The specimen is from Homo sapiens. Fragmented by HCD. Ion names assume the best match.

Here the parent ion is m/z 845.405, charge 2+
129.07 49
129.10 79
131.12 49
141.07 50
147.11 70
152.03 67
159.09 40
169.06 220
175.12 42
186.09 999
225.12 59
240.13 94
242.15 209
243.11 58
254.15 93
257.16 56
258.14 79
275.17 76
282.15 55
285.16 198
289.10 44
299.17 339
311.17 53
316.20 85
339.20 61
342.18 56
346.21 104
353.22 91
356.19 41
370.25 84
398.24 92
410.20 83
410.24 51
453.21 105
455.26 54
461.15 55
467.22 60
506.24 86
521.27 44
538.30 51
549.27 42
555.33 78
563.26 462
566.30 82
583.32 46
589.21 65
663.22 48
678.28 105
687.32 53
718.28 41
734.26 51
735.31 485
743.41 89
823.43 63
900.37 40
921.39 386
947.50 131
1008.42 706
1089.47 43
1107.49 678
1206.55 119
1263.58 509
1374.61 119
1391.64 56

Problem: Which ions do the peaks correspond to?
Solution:
b(2): 186.09
y(9): 1008.42
y(10): 1107.49
y(12): 1263.58
y(7): 735.31
y(5): 563.26
y(8): 921.39
b(3): 299.17
b(2)-NH3: 169.06
internal QL: 242.15
internal QGV: 285.16
y(13)-NH3: 1374.61
y(11): 1206.55
y(6): 678.28
y(3): 346.21
internal LQGV: 398.24
y(4): 506.24
b(4)-NH3: 410.20
b(6)-NH3: 566.30
y(1)-H2O: 129.10
y(2)-NH3: 258.14
a(6): 555.33
y(2): 275.17
y(1): 147.11
b(5)-NH3: 467.22
y(13): 1391.64
y(2)-H2O: 257.16
b(3)-NH3: 282.15
y(13)-H2O(2+): 687.32
b(6): 583.32
internal GC[+57.0215]A: 289.10
y(10)-H2O: 1089.47
y(7)-NH3: 718.28
imm. W: 159.09

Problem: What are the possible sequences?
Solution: GQLQGVVSWGDGC[+57.0215]AQK
Reliability: almost certain
Could also be: n/a

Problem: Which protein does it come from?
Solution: Serine protease 1 (PRSS1, P07477), residues 208 to 223.

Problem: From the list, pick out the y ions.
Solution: y1, y2, y3, y4, y5, y6, y7, y8, y9, y10, y11, y12 and y13.

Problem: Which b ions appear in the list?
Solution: b2, b3 and b6.

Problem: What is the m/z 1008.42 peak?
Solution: The m/z 1008.42 peak is y(9), meaning the last 9 residues (SWGDGCAQK), charge 1+.